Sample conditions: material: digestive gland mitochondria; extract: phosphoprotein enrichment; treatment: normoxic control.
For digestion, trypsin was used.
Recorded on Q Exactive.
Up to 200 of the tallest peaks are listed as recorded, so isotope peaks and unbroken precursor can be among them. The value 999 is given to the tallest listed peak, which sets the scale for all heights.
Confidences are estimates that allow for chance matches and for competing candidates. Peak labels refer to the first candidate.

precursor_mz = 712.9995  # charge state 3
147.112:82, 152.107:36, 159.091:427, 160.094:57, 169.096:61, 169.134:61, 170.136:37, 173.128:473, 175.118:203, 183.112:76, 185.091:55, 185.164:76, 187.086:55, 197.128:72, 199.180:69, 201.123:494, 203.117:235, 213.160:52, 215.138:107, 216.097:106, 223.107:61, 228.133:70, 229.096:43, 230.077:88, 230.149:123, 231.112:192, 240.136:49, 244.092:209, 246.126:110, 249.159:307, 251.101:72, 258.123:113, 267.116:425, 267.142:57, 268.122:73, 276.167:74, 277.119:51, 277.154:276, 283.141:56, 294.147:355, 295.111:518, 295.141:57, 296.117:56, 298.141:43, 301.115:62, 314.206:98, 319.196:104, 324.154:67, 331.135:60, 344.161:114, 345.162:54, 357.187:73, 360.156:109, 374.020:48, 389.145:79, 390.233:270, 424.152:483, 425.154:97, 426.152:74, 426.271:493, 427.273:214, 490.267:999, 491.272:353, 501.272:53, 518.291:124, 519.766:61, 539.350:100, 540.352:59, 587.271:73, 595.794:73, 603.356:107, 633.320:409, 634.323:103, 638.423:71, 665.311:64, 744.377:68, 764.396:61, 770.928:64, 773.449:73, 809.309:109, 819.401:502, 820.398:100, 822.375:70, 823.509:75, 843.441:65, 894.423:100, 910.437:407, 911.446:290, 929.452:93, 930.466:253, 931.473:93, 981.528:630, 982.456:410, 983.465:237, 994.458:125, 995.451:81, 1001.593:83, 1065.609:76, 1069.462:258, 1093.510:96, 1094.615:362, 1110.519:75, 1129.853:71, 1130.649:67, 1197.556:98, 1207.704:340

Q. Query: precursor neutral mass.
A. It is 2135.977 Da, since (m/z − 1.00728) × 3 gives that value.

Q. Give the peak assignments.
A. 147.112 -> y(1), 319.196 -> y(3), 390.233 -> y(4), 518.291 -> y(5), 633.320 -> y(6), 819.401 -> y(7), 982.456 -> y(8), 1110.519 -> y(9), 1197.556 -> y(10), 277.154 -> b(2), 201.123 -> y(2)-NH3, 249.159 -> a(2), 301.115 -> int NEG, 159.091 -> W immonium, 160.094 -> W immonium isotope, 634.323 -> y(6) isotope, 820.398 -> y(7) isotope, 983.465 -> y(8) isotope

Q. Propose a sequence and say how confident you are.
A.
- IYSINEGYSQYWDQATAK (99%)